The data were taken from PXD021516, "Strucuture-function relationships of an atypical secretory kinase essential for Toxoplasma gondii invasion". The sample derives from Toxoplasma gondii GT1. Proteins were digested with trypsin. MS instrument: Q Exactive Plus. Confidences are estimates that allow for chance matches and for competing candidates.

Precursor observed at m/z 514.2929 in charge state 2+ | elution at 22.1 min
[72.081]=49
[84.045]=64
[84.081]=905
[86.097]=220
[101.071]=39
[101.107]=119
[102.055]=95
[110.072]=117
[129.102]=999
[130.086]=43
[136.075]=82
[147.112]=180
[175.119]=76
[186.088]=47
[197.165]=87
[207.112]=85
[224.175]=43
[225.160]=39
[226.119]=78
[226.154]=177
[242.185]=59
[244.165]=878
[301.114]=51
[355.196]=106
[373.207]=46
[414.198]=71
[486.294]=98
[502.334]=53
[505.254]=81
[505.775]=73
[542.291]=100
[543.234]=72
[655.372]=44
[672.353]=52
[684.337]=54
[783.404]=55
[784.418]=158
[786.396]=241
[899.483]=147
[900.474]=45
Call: KLNADIEPK
Assignment confidence: 0.99
Formula: C45H78N12O15 | Theoretical neutral mass: 1026.5710 Da | From protein: Myosin-D (Q9XYF6) | Residues: 448-456 | Observed mass: 1026.571 Da | Order not fixed by the main ion series: A4-D5
Peak assignments: 129.10 = y1-H2O; 84.08 = K-NH3 immonium; 244.17 = y2; 786.40 = y7; 86.10 = L/I immonium; 147.11 = y1; 226.15 = y2-H2O; 784.42 = b7; 899.48 = y8; 101.11 = a1; 355.20 = y3-H2O; 542.29 = b5; 486.29 = y4; 102.06 = E immonium; 505.78 = precursor-NH3^2; 414.20 = LNAD internal; 84.05 = E-H2O immonium; 242.19 = b2; 672.35 = y6; 301.11 = NAD internal; 186.09 = NA internal; 373.21 = y3; 655.37 = b6; 224.18 = b2-H2O; 130.09 = y1-NH3; 225.16 = b2-NH3